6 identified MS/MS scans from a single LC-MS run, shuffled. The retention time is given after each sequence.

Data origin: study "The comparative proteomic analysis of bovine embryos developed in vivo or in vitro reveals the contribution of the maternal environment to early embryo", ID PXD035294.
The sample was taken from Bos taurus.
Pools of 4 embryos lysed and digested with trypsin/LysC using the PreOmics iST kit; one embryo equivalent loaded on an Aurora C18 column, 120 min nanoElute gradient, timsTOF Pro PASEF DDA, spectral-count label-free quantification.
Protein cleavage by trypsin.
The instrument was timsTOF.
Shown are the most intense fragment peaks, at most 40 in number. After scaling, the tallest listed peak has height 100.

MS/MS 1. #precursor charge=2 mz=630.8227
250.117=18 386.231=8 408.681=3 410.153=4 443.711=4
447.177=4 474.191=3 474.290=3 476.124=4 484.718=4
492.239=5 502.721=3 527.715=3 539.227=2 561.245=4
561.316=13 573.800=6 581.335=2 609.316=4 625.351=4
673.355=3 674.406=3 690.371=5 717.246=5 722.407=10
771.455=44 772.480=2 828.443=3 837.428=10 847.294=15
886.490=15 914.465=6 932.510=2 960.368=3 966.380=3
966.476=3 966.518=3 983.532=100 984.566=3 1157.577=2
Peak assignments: 474.290 is y4, 561.316 is y5, 674.406 is y6, 771.455 is y7, 386.231 is y7 2+, 886.490 is y8, 983.532 is y9, 573.800 is y10 2+, 966.518 is y9-NH3, 250.117 is a2, 609.316 is PDPLSV internal, 625.351 is PLSVID internal
Possible identities: {"NYPDPLSVIDK": "high, 99%"}
tR = 69.8 min

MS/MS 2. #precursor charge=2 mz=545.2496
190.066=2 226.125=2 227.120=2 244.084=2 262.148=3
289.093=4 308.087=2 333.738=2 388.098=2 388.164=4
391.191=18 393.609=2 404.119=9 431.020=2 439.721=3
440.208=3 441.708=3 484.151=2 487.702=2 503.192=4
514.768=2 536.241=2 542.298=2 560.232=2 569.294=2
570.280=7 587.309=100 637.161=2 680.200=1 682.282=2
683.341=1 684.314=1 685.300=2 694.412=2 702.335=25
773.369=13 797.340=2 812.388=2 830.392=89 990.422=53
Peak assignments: 262.148 is y2, 391.191 is y3, 587.309 is y5, 702.335 is y6, 773.369 is y7, 830.392 is y8, 990.422 is y9, 388.164 is b4, 503.192 is b5, 569.294 is y5-H2O, 570.280 is y5-NH3, 812.388 is y8-H2O, 536.241 is precursor-H2O 2+, 289.093 is C[Carbamidomethyl]GA internal, 404.119 is C[Carbamidomethyl]GAD internal
Possible identities: {"VC[Carbamidomethyl]GADPVESR": "high, 99%"}
tR = 12.0 min

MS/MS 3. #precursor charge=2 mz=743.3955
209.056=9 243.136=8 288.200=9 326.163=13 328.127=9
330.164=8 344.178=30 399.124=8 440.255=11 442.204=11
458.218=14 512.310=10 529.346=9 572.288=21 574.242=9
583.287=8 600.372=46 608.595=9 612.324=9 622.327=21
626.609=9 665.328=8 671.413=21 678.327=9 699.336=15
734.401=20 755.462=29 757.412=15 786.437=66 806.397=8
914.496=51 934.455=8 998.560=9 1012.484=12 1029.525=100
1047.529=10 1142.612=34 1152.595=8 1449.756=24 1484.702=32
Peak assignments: 288.200 is y2, 529.346 is y4, 600.372 is y5, 671.413 is y6, 786.437 is y7, 914.496 is y8, 1029.525 is y9, 1142.612 is y10, 622.327 is y11 2+, 243.136 is b2, 344.178 is b3, 572.288 is b5, 512.310 is y4-NH3, 1012.484 is y9-NH3, 678.327 is y12-NH3 2+, 326.163 is b3-H2O, 330.164 is TLD internal, 458.218 is TLDQ internal
Possible identities: {"LETLDQDAAQLLR": "high, 99%"}
tR = 70.3 min

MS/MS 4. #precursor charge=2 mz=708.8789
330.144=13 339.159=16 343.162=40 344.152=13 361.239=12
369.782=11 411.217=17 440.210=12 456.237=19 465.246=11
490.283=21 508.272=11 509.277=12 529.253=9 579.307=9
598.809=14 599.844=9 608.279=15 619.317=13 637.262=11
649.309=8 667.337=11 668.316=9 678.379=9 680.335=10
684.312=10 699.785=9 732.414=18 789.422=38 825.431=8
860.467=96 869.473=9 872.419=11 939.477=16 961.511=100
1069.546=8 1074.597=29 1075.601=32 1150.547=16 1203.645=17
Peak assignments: 361.239 is y3, 490.283 is y4, 619.317 is y5, 732.414 is y6, 789.422 is y7, 860.467 is y8, 961.511 is y9, 1074.597 is y10, 1203.645 is y11, 343.162 is b3, 456.237 is b4, 667.337 is b7-H2O, 668.316 is b7-NH3, 1075.601 is y10 13C
Possible identities: {"VNELTAGLEETLK": "high, 99%"}
tR = 63.6 min

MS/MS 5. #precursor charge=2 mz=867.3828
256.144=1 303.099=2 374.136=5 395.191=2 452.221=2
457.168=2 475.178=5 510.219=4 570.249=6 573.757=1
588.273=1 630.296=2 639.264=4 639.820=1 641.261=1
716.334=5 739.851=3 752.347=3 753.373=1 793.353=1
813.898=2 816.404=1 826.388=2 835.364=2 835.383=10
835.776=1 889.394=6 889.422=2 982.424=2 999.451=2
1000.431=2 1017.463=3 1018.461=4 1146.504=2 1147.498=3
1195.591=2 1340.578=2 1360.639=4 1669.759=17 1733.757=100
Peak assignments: 395.191 is y3, 510.219 is y4, 639.264 is y5, 752.347 is y6, 889.394 is y7, 1017.463 is y8, 1146.504 is y9, 573.757 is y9 2+, 630.296 is y10 2+, 1360.639 is y11, 716.334 is y12 2+, 303.099 is b2, 374.136 is b3, 475.178 is b4, 588.273 is b5, 982.424 is b8, 999.451 is y8-H2O, 1000.431 is y8-NH3, 1195.591 is y10-CH4SO, 457.168 is b4-H2O, 570.249 is b5-H2O, 835.383 is precursor-CH4SO 2+, 1733.757 is precursor, 1147.498 is y9 13C
Possible identities: {"[Acetyl]-MEATLEQHLEDTM[Oxidation]K": "high, 99%"}
tR = 64.6 min

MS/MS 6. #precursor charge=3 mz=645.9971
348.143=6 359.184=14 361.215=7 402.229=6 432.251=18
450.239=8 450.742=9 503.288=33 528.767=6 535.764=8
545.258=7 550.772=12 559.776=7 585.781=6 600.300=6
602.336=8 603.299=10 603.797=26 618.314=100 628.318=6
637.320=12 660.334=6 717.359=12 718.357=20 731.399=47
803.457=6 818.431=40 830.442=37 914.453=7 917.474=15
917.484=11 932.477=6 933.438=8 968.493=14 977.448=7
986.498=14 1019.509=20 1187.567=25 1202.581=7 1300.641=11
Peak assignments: 361.215 is y3, 432.251 is y4, 503.288 is y5, 618.314 is y6, 731.399 is y7, 818.431 is y8, 932.477 is y9, 1019.509 is y10, 602.336 is b5, 717.359 is b6, 359.184 is b6 2+, 830.442 is b7, 917.484 is b8, 559.776 is b10 2+, 603.299 is b11 2+, 600.300 is y6-H2O, 914.453 is y9-H2O, 545.258 is y11-NH3 2+, 1202.581 is y12-NH3, 450.239 is b8-H2O 2+, 986.498 is b9-H2O, 550.772 is b10-H2O 2+, 1187.567 is b11-H2O, 1300.641 is b12-H2O, 968.493 is precursor 2+, 450.742 is b8-H2O 2+ 13C
Possible identities: {"HLTHLDLSSNSLDAAVSR": "high, 99%"}
tR = 48.9 min